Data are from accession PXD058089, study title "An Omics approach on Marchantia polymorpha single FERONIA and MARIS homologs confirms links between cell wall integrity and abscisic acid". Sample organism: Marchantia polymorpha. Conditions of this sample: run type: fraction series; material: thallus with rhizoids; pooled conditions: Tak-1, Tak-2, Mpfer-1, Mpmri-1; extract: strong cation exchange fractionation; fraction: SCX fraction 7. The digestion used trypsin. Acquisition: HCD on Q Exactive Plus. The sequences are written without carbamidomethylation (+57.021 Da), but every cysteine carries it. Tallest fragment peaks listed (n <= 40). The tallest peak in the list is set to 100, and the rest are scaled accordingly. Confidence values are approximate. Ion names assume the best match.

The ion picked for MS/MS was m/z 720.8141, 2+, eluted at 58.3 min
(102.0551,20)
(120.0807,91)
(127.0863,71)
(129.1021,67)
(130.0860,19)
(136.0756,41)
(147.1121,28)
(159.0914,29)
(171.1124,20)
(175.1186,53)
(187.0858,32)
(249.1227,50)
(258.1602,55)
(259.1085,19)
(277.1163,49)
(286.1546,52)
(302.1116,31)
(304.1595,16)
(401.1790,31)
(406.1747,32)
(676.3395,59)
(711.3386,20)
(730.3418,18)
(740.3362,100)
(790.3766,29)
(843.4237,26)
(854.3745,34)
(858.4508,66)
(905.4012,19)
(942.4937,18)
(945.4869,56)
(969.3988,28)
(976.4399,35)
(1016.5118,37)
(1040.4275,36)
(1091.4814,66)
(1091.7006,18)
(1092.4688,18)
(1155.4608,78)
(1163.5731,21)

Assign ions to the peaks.
ion	m/z
y6	740.3362
F immonium	120.0807
y10	1155.4608
y6-CH4SO	676.3395
a2	258.1602
y1	175.1186
b2	286.1546
y9	1040.4275
y9-CH4SO	976.4399
y7	854.3745
b3	401.1790
y7-CH4SO	790.3766
W immonium	159.0914
y8	969.3988
y8-CH4SO	905.4012

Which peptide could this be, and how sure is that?
VWDADNPSFSM[Oxidation]R
Confidence: near certain
Next best: none found

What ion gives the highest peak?
m/z 740.3362 is assigned as y6, that is, the last 6 residues (PSFSMR), charge 1+.

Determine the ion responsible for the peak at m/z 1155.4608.
The ion y10 gives the peak at m/z 1155.4608; it corresponds to the last 10 residues (DADNPSFSMR), charge 1+.

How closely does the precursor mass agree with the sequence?
Referenced to the computed m/z of 720.8143, the error is -0.2 ppm.

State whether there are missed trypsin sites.
Missed sites: 0.